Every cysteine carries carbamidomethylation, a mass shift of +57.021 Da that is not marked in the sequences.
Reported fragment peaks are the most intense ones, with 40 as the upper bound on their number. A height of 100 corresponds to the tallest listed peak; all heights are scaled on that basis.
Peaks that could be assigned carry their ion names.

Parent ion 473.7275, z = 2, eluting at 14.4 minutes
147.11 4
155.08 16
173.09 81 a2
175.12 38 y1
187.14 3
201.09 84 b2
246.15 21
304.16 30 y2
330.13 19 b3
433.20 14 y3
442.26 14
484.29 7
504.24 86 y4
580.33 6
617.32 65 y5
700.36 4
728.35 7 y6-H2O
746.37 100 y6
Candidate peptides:
* AEEIAEER (possible)
* AEELAEER (possible)
The sequence fits with Ile and with Leu.
Observed mass: 945.440 Da

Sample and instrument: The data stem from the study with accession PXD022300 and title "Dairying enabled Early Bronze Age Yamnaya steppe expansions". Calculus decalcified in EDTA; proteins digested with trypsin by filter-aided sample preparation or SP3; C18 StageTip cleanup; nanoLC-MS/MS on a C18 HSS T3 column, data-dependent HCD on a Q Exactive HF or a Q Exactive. The digesting enzyme was trypsin. Mass spectrometer: Q Exactive HF.